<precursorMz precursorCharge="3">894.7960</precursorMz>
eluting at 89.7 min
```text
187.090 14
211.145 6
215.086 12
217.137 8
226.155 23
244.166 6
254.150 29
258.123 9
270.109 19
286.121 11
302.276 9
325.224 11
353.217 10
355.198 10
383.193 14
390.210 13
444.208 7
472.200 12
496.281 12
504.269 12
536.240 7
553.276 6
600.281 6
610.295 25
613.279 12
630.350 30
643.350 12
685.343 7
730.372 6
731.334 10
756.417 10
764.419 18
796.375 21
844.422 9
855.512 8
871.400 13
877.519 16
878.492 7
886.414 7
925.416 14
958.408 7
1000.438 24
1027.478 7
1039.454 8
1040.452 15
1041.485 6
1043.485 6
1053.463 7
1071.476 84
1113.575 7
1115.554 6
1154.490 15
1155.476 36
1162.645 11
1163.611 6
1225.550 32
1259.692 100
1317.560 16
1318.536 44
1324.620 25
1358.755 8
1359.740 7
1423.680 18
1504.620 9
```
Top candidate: ITFHGEADEAPGVVPGDIIFIVEEK
Match probability: 0.90
Next best: none found
Formula: C123H188N28O39 | Theoretical neutral mass: 2681.3588 Da | Error: +2.7 ppm | Share of listed intensity explained: 50% | Protein match: Heat shock protein 40 (Hsp, D7FQK4) | Organism: Ectocarpus siliculosus
Fragment matches:
```text
187.090 14 unknown
211.145 6 unknown
215.086 12 unknown
217.137 8 unknown
226.155 23 unknown
244.166 6 unknown
254.150 29 internal PGV
258.123 9 unknown
270.109 19 internal PGD
286.121 11 unknown
302.276 9 unknown
325.224 11 unknown
353.217 10 internal PGVV
355.198 10 unknown
383.193 14 internal PGDI
390.210 13 unknown
444.208 7 unknown
472.200 12 unknown
496.281 12 internal PGDII
504.269 12 y4
536.240 7 b10^2
553.276 6 unknown
600.281 6 unknown
610.295 25 unknown
613.279 12 b12^2
630.350 30 y11^2
643.350 12 internal PGDIIF
685.343 7 unknown
730.372 6 unknown
731.334 10 unknown
756.417 10 unknown
764.419 18 y6
796.375 21 unknown
844.422 9 unknown
855.512 8 unknown
871.400 13 b8
877.519 16 unknown
878.492 7 unknown
886.414 7 unknown
925.416 14 unknown
958.408 7 unknown
1000.438 24 b9
1027.478 7 unknown
1039.454 8 unknown
1040.452 15 unknown
1041.485 6 unknown
1043.485 6 a10
1053.463 7 b10-H2O
1071.476 84 b10
1113.575 7 unknown
1115.554 6 unknown
1154.490 15 unknown
1155.476 36 unknown
1162.645 11 y10
1163.611 6 unknown
1225.550 32 b12
1259.692 100 y11
1317.560 16 unknown
1318.536 44 unknown
1324.620 25 b13
1358.755 8 y12
1359.740 7 unknown
1423.680 18 b14
1504.620 9 unknown
```

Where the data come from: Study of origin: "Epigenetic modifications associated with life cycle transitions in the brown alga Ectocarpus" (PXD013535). The sample comes from Ectocarpus siliculosus. Sample conditions: strain: Ec32; material: histones from isolated nuclei; extract: acid-extracted histones, SDS-PAGE gel band, protease digest. Peptides were produced with trypsin as the protease. For these measurements the instrument was Q Exactive HF-X and fragmentation was done by HCD.